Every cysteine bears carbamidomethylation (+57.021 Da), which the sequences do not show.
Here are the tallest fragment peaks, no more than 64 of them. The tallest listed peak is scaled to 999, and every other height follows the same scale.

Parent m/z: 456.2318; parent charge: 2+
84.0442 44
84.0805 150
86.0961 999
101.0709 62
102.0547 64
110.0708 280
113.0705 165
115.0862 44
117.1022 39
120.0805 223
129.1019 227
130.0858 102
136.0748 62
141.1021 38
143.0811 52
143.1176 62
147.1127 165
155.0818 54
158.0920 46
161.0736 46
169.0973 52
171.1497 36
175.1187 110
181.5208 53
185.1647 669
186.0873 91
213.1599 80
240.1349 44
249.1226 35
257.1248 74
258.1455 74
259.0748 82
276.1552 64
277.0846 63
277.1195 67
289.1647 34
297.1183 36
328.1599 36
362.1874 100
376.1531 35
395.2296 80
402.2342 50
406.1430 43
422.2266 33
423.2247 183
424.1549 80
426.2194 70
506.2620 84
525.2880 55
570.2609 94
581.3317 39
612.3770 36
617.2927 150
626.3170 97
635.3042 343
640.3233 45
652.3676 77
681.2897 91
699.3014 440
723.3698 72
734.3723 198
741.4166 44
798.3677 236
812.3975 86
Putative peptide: LVEM(ox)FEK (firm, 99%)
Chemical formula: C41H66N8O13S
Intensity explained: 65%
Cleavages seen: 6 of 6
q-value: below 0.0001
Protein: Clathrin heavy chain (TGME49_290950, S8G8J0)
Location: 728-734
Precursor neutral mass: 910.449 Da
Stretches of unproven order: none
Peak identities: 147.1127 = y1, 276.1552 = y2, 423.2247 = y3, 570.2609 = y4, 699.3014 = y5, 798.3677 = y6, 213.1599 = b2, 129.1019 = y1-H2O, 130.0858 = y1-NH3, 258.1455 = y2-H2O, 506.2620 = y4-CH4SO, 277.1195 = y4-NH3^2, 635.3042 = y5-CH4SO, 681.2897 = y5-H2O, 734.3723 = y6-CH4SO, 185.1647 = a2, 259.0748 = internal-EM(ox)-H2O, 277.0846 = internal-EM(ox), 376.1531 = internal-VEM(ox), 406.1430 = internal-EM(ox)F-H2O, 424.1549 = internal-EM(ox)F, 84.0442 = Imm-E-H2O, 84.0805 = Imm-K-NH3, 86.0961 = Imm-L/I, 102.0547 = Imm-E, 120.0805 = Imm-F

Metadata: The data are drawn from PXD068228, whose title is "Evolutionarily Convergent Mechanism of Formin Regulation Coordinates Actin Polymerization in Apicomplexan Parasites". This sample is of Toxoplasma gondii ME49 origin. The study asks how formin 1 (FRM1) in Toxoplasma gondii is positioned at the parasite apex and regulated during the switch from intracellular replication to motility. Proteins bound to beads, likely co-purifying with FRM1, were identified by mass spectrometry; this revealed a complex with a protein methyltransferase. Experimental condition: strain: ME49; extract: in-gel tryptic digest. Proteins were proteolysed with trypsin. For these measurements the instrument was Orbitrap Eclipse.